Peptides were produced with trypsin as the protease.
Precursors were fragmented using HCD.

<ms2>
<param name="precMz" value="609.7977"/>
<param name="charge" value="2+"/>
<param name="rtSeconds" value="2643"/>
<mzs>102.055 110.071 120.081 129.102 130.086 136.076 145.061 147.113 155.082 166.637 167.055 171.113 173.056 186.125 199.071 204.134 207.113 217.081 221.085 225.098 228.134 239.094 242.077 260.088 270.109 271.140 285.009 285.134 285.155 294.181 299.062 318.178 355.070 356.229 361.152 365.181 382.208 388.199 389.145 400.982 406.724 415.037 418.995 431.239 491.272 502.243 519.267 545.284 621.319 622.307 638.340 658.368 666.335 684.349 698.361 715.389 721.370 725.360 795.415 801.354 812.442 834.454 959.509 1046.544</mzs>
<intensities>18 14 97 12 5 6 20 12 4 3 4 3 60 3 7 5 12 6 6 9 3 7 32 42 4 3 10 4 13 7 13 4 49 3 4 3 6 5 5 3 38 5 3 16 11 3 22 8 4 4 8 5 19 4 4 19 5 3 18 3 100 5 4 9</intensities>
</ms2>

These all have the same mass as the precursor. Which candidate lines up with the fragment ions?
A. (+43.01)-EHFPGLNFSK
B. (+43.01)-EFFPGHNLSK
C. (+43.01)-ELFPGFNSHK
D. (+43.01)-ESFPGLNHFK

Answer: D, (+43.01)-ESFPGLNHFK. Counting the matched b and y ions gives 3 for A, 3 for B, 3 for C and 12 for D.

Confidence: 99%
Peak annotations:
| m/z | ion |
|---|---|
| 102.06 | imm(E) |
| 110.07 | imm(H) |
| 120.08 | imm(F) |
| 129.10 | y1-H2O |
| 130.09 | y1-NH3 |
| 145.06 | a1 |
| 147.11 | y1 |
| 155.08 | int PG |
| 171.11 | int GL |
| 173.06 | b1 |
| 228.13 | int LN |
| 242.08 | b2-H2O |
| 260.09 | b2 |
| 285.13 | int HF |
| 285.16 | int GLN |
| 294.18 | y2 |
| 382.21 | int PGLN |
| 389.15 | b3-H2O |
| 406.72 | y7 2+ |
| 431.24 | y3 |
| 519.27 | int PGLNH |
| 545.28 | y4 |
| 658.37 | y5 |
| 666.34 | int PGLNHF |
| 698.36 | y6-NH3 |
| 715.39 | y6 |
| 795.42 | y7-NH3 |
| 812.44 | y7 |
| 959.51 | y8 |
| 1046.54 | y9 |